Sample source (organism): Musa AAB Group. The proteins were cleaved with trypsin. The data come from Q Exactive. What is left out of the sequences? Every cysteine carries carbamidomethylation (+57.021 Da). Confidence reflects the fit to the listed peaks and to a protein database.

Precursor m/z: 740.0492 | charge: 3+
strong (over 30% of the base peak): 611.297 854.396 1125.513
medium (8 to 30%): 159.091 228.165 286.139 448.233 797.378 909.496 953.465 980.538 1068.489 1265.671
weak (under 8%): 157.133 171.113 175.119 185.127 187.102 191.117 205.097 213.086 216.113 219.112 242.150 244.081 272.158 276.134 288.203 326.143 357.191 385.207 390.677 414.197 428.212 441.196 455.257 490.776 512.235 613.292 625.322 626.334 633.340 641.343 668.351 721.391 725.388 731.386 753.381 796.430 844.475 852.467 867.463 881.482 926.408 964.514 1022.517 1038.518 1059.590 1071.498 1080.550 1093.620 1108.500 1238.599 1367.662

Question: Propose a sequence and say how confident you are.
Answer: {"VKPDLDALGALGDVGWYCIR": 0.99}

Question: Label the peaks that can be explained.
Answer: 157.133 = int(AL-CO), 159.091 = immonium W, 171.113 = int(LG), 175.119 = y1+, 185.127 = int(AL), 213.086 = int(PD), 242.150 = int(ALG), 286.139 = int(LGD), 288.203 = y2+, 385.207 = int(LGDV), 390.677 = y5-NH3++, 441.196 = int(PDLD), 448.233 = y3+, 455.257 = b9++, 490.776 = b10++, 512.235 = int(PDLDA), 611.297 = y4+, 625.322 = int(PDLDAL), 633.340 = b13++, 721.391 = b7-H2O+, 797.378 = y5+, 854.396 = y6+, 909.496 = b9+, 953.465 = y7+, 980.538 = b10+, 1022.517 = b19++, 1068.489 = y8+, 1093.620 = b11+, 1108.500 = y9-NH3+, 1125.513 = y9+, 1238.599 = y10+, 1265.671 = b13+

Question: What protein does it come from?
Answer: (wild Malaysian banana) hypothetical protein (GSMUA_136680.1, A0A804IVT3, Musa acuminata), residues 180 to 199; the same sequence is also encoded elsewhere (other genes: 1).

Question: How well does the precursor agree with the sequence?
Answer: Error in ppm: +0.2 (calculated m/z 740.0490).